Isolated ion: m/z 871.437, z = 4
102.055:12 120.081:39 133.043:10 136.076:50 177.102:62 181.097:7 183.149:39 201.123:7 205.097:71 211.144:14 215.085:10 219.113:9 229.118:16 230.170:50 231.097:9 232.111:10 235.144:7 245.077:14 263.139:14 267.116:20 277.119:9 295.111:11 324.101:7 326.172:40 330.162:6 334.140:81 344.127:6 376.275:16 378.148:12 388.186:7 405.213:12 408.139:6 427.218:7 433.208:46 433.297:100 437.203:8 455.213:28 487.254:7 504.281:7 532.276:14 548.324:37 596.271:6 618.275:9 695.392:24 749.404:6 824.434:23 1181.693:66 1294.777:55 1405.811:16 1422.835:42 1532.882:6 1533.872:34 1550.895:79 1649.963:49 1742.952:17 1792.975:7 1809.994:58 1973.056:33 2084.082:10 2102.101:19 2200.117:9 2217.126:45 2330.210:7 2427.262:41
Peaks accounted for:
376.275  y1 +K(+229.16)
433.297  y2 +G
548.324  y3 +D
695.392  y4 +F
824.434  y5 +E
1181.693  y6 +K(+229.16)
1294.777  y7 +L
1422.835  y8 +Q
1550.895  y9 +Q
1649.963  y10 +V
1809.994  y11 +C(+57.02)
1973.056  y12 +Y
2102.101  y13 +E
2217.126  y14 +D
2330.210  y15 +I
2427.262  y16 +P
205.097  b2 +GF
334.140  b3 +E
433.208  b4 +V
532.276  b5 +V
1405.811  y8-NH3
1532.882  y9-H2O
1533.872  y9-NH3
1792.975  y11-NH3
2084.082  y13-H2O
2200.117  y14-NH3
177.102  a2
405.213  a4
504.281  a5
183.149  internal PI-CO
201.123  internal EV-CO
211.144  internal PI
229.118  internal EV
231.097  internal TE
235.144  internal VY-CO
245.077  internal DE
263.139  internal VY
267.116  internal YM-CO
277.119  internal FE
295.111  internal YM
324.101  internal YC(+57.02)
326.172  internal PID
408.139  internal DEY
455.213  internal EPID
618.275  internal PIDEY
749.404  internal K(+229.16)EFD
102.055  imm E
120.081  imm F
133.043  imm C(cam)
136.076  imm Y
230.170  cleaved tag
Best hit: GFEVVYMTEPIDEYC(+57.02)VQQLK(+229.16)EFDGK(+229.16)
Conf.: 0.99
Theoretical neutral mass: 3481.7191 Da
Share of listed intensity explained: 93%
Backbone bonds with an ion: 20 of 24
Observed mass: 3481.719 Da
Stretches of unproven order: G1-F2, Y6-E9

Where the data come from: Organism of origin: Homo sapiens. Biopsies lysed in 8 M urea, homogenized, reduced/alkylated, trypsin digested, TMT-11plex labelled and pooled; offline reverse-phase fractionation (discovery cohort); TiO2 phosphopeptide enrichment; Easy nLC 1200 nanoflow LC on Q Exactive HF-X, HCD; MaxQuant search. Conditions of this sample: material: esophageal biopsy; multiplexed: Barrett's esophagus, paired adjacent normal and non-Barrett's control biopsies. Digested with trypsin. Analysis was carried out on Q Exactive HF-X. Note that fragments of known charge are reported as if singly charged.